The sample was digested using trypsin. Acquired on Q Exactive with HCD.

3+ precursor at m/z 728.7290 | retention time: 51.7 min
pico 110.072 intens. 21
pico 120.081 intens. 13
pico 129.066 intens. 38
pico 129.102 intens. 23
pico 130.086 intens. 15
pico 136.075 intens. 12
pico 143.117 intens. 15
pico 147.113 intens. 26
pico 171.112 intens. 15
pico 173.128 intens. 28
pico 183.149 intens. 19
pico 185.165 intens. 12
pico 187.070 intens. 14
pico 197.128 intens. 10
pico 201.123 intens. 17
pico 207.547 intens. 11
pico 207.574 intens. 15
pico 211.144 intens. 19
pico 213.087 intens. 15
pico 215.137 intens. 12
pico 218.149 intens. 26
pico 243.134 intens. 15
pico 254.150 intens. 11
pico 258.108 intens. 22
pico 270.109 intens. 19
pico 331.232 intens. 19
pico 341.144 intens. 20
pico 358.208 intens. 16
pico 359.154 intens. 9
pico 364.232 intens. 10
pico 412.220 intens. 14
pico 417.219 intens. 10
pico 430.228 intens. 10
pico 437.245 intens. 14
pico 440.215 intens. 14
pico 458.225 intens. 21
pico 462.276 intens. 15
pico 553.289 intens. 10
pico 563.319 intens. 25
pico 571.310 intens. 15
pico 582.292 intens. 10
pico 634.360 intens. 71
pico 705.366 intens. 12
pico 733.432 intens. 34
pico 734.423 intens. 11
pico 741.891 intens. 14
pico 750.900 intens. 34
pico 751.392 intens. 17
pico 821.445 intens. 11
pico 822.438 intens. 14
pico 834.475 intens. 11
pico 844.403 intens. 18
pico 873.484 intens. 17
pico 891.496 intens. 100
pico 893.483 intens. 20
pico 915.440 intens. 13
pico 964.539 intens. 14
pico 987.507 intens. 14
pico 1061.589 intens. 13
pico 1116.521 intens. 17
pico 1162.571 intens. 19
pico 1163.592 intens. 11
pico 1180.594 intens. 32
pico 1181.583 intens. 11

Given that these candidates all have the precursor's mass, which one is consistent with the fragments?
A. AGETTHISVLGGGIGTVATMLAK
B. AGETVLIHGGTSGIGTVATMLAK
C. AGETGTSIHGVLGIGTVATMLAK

Candidate B. Tally of matched b and y ions: 14 for A, 18 for B and 15 for C.

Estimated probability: 0.99
Peak annotations: y1 at 147.11 | y2 at 218.15 | y3 at 331.23 | y4 at 462.28 | y5 at 563.32 | y6 at 634.36 | y7 at 733.43 | y8 at 834.48 | y9 at 891.50 | y11 at 1061.59 | y16(2+) at 750.90 | b2 at 129.07 | b3 at 258.11 | b4 at 359.15 | b5 at 458.23 | b6 at 571.31 | b8 at 821.45 | b13 at 1180.59 | y1-H2O at 129.10 | y1-NH3 at 130.09 | y2-NH3 at 201.12 | y7-H2O(2+) at 358.21 | y9-H2O at 873.48 | y9-H2O(2+) at 437.25 | y16-H2O(2+) at 741.89 | b4-H2O at 341.14 | b5-H2O at 440.22 | b6-H2O at 553.29 | b13-H2O at 1162.57 | a5 at 430.23 | internal-GI-CO at 143.12 | internal-GI at 171.11 | internal-GE at 187.07 | internal-LIH at 364.23 | internal-ATML at 417.22 | immonium H at 110.07